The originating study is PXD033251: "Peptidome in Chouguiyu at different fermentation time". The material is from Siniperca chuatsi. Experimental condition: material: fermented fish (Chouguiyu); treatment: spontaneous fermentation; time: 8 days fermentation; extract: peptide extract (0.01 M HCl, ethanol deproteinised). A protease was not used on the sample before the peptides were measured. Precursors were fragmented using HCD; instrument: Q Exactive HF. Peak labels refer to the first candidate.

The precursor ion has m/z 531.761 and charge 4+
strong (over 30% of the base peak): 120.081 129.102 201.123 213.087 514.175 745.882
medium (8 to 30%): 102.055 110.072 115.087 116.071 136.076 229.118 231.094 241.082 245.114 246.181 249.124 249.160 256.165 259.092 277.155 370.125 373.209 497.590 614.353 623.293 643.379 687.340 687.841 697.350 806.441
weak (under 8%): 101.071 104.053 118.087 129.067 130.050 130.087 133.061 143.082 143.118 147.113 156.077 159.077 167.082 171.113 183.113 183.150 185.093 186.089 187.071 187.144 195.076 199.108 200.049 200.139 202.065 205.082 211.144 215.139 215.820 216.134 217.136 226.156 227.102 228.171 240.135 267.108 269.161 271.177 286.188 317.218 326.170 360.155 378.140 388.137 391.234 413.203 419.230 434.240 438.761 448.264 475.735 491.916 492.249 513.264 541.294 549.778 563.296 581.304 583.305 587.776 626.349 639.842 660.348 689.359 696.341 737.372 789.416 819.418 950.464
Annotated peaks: 102.055 [E immonium] | 104.053 [M immonium] | 110.072 [H immonium] | 118.087 [y1] | 120.081 [F immonium] | 201.123 [a2] | 228.171 [y2-H2O] | 229.118 [b2] | 246.181 [y2] | 317.218 [y3] | 326.170 [int. PDL] | 360.155 [int. FPD] | 370.125 [int. EEE-H2O] | 388.137 [int. EEE] | 413.203 [int. PDLS] | 448.264 [y4] | 475.735 [y8^2] | 497.590 [y13^3] | 583.305 [y10^2] | 639.842 [y11^2] | 697.350 [y12^2] | 737.372 [y13-NH3^2] | 745.882 [y13^2] | 819.418 [y14^2] | 950.464 [y8]
Top candidate: VEEEFPDLSKHNNHMAKV - near certain, 99%
Theoretical neutral mass: 2123.0106 Da
Explained intensity: 35%
Backbone bonds with an ion: 11 of 17
From protein: creatine kinase (C7ASM1)
Stretches of unproven order: V1-E2, S9-K10, H11-H14